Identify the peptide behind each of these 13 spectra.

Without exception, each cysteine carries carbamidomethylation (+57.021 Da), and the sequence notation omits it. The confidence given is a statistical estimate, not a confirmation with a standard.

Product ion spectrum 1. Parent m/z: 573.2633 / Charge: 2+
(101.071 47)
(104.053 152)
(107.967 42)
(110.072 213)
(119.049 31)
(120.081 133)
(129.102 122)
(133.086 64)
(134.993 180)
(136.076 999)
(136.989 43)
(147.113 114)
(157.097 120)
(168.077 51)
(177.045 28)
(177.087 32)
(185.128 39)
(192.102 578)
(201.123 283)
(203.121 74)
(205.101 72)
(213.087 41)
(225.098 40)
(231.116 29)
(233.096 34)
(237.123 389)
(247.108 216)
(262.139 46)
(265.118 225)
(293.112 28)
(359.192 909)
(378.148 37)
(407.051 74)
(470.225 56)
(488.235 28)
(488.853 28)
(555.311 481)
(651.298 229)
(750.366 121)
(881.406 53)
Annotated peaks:
147.113  y1 +K
262.139  y2 +D
359.192  y3 +P
488.235  y4 +E
651.298  y5 +Y
750.366  y6 +V
881.406  y7 +M
265.118  b2 +YT
129.102  y1-H2O
470.225  y4-H2O
247.108  b2-H2O
378.148  b3-H2O
237.123  a2
203.121  int(MV-CO)
205.101  int(TM-CO)
213.087  int(PD)
231.116  int(MV)
233.096  int(TM)
293.112  int(YE)
104.053  Imm-M
136.076  Imm-Y
Suggested sequence: YTMVYEPDK (secure, 99%)
Observed mass: 1144.512 Da

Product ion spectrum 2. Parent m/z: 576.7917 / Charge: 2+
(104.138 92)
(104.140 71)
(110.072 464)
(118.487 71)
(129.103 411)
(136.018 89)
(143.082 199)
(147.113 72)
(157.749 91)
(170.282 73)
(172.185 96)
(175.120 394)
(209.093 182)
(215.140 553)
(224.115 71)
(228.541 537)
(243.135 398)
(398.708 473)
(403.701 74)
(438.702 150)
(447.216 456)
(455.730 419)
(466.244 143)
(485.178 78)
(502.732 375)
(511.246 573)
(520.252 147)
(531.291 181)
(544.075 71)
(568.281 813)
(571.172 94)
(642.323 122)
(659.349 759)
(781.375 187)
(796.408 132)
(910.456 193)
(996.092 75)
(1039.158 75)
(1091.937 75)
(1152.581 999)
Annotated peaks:
175.120  y1 +R
531.291  y4 +ENL
659.349  y5 +Q
796.408  y6 +H
398.708  y6++
910.456  y7 +N
455.730  y7++
520.252  y8++ +E
243.135  b2 +LE
642.323  y5-NH3
447.216  y7-NH3++
511.246  y8-H2O++
215.140  a2
568.281  precursor-NH3++
1152.581  precursor
110.072  Imm-H
Suggested sequence: LENHQENLR (secure, 99%)
Observed mass: 1151.569 Da

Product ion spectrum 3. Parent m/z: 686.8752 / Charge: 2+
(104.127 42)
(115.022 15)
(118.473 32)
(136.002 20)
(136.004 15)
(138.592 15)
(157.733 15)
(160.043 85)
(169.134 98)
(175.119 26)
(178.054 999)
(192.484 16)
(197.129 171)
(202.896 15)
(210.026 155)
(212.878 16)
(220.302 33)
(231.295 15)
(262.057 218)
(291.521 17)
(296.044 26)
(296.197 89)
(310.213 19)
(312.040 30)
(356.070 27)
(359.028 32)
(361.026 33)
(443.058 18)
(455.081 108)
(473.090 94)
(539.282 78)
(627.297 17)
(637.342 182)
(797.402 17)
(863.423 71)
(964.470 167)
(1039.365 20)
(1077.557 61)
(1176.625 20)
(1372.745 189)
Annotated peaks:
175.119  y1 +R
863.423  y7
964.470  y8 +T
1077.557  y9 +I
539.282  y9++
1176.625  y10 +V
637.342  y11++ +P
197.129  b2 +VP
296.197  b3 +V
169.134  a2
1372.745  precursor
310.213  int(PVI)
Suggested sequence: VPVITSSKEEQR (secure, 99%)
Observed mass: 1371.736 Da

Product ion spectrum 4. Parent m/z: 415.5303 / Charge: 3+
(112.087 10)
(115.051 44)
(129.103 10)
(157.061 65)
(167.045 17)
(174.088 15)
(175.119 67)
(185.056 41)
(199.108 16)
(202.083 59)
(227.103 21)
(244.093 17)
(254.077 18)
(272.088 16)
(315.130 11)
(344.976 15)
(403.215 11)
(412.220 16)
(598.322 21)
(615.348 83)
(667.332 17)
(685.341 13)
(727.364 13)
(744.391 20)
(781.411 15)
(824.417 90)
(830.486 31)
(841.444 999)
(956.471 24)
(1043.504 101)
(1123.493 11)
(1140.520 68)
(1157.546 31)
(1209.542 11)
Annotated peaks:
175.119  y1 +R
615.348  y4 +FHR
744.391  y5 +E
841.444  y6 +P
956.471  y7 +D
1043.504  y8 +S
1157.546  y9 +N
202.083  b2 +SN
598.322  y4-NH3
727.364  y5-NH3
824.417  y6-NH3
412.220  y6-H2O++
1140.520  y9-NH3
185.056  b2-NH3
272.088  b3-NH3
174.088  a2
199.108  int(PE-CO)
227.103  int(PE)
667.332  int(PEFHR)
112.087  Imm-R-NH3
Suggested sequence: SNSDPEFHRR (secure, 99%)
Observed mass: 1243.569 Da

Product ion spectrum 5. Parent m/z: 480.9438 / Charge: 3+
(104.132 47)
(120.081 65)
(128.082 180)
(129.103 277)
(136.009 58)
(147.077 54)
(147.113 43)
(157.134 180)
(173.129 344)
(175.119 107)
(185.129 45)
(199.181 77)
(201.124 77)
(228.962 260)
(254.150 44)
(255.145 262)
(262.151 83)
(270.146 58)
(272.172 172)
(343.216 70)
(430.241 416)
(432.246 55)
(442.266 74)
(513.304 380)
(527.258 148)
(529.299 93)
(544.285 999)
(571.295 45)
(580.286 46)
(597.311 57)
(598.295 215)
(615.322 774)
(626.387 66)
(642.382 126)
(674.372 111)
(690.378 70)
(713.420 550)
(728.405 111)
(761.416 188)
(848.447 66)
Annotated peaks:
175.119  y1 +R
272.172  y2 +P
430.241  y4 +GT
544.285  y5 +N
615.322  y6 +A
728.405  y7 +L
201.124  b2 +TV
529.299  b5 +KEA
642.382  b6 +L
713.420  b7 +A
255.145  y2-NH3
527.258  y5-NH3
597.311  y6-H2O
598.295  y6-NH3
173.129  a2
157.134  int(AL-CO)
185.129  int(AL)
442.266  int(KEAL)
Suggested sequence: TVKEALALANGTPR (secure, 99%)
Observed mass: 1439.810 Da

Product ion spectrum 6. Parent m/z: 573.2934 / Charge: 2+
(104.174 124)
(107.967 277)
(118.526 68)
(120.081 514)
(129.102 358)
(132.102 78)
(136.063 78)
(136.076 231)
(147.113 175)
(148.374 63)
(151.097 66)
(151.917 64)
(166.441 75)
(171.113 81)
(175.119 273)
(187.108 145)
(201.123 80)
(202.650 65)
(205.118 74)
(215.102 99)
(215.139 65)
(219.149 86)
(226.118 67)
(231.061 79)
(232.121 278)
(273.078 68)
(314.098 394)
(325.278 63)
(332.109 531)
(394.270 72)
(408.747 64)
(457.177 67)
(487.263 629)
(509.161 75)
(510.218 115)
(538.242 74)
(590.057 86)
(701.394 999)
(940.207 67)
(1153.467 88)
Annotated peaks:
175.119  y1 +R
487.263  y4 +PQS
701.394  y6 +TL
231.061  b2 +DD
332.109  b3 +T
314.098  b3-H2O
215.139  int(TI)
226.118  int(PQ)
Suggested sequence: DDTITLPQSR (secure, 99%)
Observed mass: 1144.572 Da

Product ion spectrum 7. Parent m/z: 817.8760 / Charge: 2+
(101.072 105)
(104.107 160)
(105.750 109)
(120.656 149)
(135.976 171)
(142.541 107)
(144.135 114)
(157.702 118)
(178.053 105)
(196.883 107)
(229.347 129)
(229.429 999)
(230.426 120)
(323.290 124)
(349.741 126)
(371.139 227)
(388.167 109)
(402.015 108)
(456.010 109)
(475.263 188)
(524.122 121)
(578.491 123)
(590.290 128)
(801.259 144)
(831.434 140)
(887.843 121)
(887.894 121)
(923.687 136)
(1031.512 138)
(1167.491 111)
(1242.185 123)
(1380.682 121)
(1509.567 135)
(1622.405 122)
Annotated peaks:
475.263  y4
590.290  y5 +D
831.434  y7 +QI
1031.512  y9 +EA
371.139  b3-H2O
101.072  Imm-Q
Suggested sequence: EMQQSEAQIDTAQR (probable, 90%)
Observed mass: 1633.737 Da

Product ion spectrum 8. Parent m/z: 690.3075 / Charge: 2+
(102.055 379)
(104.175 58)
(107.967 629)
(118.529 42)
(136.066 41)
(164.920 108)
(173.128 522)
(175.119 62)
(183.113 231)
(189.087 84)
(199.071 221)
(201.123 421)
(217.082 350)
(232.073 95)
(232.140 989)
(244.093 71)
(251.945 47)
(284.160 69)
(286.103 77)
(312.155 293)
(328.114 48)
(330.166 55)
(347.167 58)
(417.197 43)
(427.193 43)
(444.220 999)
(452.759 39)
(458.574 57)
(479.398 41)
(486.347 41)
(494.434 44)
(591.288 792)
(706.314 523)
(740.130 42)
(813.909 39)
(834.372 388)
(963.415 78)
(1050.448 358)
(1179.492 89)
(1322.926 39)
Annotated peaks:
175.119  y1 +R
232.140  y2 +G
347.167  y3 +D
444.220  y4 +P
591.288  y5 +F
706.314  y6 +D
834.372  y7 +Q
963.415  y8 +E
1050.448  y9 +S
1179.492  y10 +E
201.123  b2 +LS
330.166  b3 +E
417.197  b4 +S
427.193  y4-NH3
183.113  b2-H2O
312.155  b3-H2O
173.128  a2
189.087  int(SE-CO)
199.071  int(SE-H2O)
217.082  int(SE)
244.093  int(QD)
102.055  Imm-E
Suggested sequence: LSESEQDFPDGR (secure, 99%)
Observed mass: 1378.600 Da

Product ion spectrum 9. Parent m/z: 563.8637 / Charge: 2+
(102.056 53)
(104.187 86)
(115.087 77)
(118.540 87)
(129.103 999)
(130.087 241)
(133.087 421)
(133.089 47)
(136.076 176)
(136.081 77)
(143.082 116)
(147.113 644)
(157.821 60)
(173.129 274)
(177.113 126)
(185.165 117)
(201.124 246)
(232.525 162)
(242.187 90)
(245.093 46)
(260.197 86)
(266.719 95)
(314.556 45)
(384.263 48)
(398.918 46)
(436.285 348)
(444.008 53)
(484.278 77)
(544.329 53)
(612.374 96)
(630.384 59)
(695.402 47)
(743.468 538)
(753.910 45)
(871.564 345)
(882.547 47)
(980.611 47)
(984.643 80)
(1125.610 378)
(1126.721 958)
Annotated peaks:
147.113  y1 +K
260.197  y2 +L
630.384  y5 +QEL
743.468  y6 +L
871.564  y7 +K
436.285  y7++
984.643  y8 +I
143.082  b2 +AA
384.263  b4 +IK
980.611  b9
129.103  y1-H2O
130.087  y1-NH3
242.187  y2-H2O
612.374  y5-H2O
115.087  a2
1126.721  precursor
484.278  int(LQEL)
102.056  Imm-E
Suggested sequence: AAIKLQELLK (secure, 99%)
Observed mass: 1125.713 Da

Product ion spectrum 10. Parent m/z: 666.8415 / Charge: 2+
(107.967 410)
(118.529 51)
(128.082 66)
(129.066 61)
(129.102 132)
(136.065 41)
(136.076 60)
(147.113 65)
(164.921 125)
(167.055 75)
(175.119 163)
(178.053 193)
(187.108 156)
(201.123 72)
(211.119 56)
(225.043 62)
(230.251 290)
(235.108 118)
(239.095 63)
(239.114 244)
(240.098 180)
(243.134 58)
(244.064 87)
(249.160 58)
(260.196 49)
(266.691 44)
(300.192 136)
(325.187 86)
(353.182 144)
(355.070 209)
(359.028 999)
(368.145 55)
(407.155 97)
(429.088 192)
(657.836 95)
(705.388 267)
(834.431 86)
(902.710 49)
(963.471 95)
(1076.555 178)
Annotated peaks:
175.119  y1 +R
705.388  y7
834.431  y8 +E
963.471  y9 +E
1076.555  y10 +L
239.114  b2-H2O
240.098  b2-NH3
353.182  b3-NH3
657.836  precursor-H2O++
Suggested sequence: QQLEESSAALTR (probable, 90%)
Observed mass: 1331.668 Da

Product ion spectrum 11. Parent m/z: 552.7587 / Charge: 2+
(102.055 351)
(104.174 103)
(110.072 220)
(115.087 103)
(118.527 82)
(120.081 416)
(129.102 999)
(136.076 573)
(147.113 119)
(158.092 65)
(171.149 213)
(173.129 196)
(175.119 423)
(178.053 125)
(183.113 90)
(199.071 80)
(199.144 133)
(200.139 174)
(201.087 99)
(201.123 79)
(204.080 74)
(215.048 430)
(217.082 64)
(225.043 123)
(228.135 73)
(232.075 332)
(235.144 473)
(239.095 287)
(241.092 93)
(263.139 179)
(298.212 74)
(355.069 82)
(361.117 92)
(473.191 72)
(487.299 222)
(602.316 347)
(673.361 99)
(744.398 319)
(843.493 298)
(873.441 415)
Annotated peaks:
175.119  y1 +R
487.299  y5
744.398  y7 +EQ
873.441  y8 +E
232.075  b2 +AC
361.117  b3 +E
158.092  y1-NH3
204.080  a2
102.055  Imm-E
Suggested sequence: ACEEQGAALR (probable, 90%)
Observed mass: 1103.503 Da

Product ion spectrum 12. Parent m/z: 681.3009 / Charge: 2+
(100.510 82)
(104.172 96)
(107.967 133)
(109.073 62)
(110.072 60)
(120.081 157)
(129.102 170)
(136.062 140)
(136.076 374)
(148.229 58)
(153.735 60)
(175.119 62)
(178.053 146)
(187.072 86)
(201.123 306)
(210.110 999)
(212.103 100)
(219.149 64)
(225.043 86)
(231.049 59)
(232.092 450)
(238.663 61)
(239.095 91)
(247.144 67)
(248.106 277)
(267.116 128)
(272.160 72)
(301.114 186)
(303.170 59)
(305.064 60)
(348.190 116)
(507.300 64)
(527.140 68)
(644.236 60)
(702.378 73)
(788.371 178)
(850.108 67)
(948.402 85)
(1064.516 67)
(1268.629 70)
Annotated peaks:
175.119  y1 +R
788.371  y6
948.402  y7 +C
187.072  b2 +DA
301.114  b3 +N
Suggested sequence: DANICPQDCLR (probable, 90%)
Observed mass: 1360.587 Da

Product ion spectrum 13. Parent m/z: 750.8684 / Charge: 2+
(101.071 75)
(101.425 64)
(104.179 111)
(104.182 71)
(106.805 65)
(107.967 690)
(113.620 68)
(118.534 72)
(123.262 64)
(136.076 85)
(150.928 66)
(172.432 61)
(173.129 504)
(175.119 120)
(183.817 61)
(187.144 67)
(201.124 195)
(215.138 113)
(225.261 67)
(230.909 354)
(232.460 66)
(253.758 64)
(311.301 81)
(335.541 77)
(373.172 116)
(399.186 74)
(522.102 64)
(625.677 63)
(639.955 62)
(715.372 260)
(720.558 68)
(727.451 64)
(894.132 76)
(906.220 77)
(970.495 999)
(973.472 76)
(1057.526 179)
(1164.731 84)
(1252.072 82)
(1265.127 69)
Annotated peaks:
175.119  y1 +R
715.372  y7
970.495  y10 +PSA
1057.526  y11 +S
201.124  b2 +SL
373.172  b4 +GD
173.129  a2
Suggested sequence: SLGDASPSAPESVGAR (probable, 90%)
Observed mass: 1499.722 Da

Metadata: The sample analysed here came from Mus musculus. Protease for the digest: trypsin. Data acquired on Q Exactive HF. Where isotope peaks gave a fragment's charge, it was converted to its singly charged m/z.